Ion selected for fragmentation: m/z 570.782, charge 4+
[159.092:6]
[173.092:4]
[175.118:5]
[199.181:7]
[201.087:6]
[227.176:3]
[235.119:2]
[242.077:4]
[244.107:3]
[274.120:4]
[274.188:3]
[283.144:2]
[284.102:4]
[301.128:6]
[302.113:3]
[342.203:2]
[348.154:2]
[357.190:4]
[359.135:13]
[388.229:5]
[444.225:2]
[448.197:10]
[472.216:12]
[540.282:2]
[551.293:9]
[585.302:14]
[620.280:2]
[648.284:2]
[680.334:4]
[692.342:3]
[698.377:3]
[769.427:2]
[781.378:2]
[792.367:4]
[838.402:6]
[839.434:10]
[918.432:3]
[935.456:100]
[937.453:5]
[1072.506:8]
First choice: LIDWGLAEFYHPGTEYNVR
Match probability: 99%
Runners-up: none
PTMs: none; Calculated mass: 2279.1011 Da; Share of listed intensity explained: 87%; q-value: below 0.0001; Protein match: Casein kinase II subunit alpha (SMACR_02854, A0A8S8ZX55); Organism: Sordaria macrospora; Measured neutral mass: 2279.099 Da
Fragment assignments: {"immonium W": 159.092, "int. AE-CO": 173.092, "y1": 175.118, "a2": 199.181, "int. AE": 201.087, "b2": 227.176, "int. HP": 235.119, "int. WG": 244.107, "int. DW-CO": 274.120, "y2": 274.188, "int. YH": 301.128, "int. DW": 302.113, "b3": 342.203, "int. AEF": 348.154, "int. WGL": 357.190, "int. DWG": 359.135, "y3": 388.229, "int. FYH": 448.197, "int. IDWG": 472.216, "y4": 551.293, "b5": 585.302, "y5": 680.334, "b6": 698.377, "b7": 769.427, "y6": 781.378, "y7": 838.402, "y8-NH3": 918.432, "y8": 935.456, "y9": 1072.506}

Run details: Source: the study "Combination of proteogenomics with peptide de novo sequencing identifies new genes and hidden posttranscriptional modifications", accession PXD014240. The sample comes from Sordaria macrospora. Experimental condition: strain: R19027 (wild type); genotype: wild type; genome: PRJNA391581; material: mycelium; time: 7 days; medium: BMM liquid medium; method: trypsin digestion, pH 8. Proteins were cut into peptides with trypsin.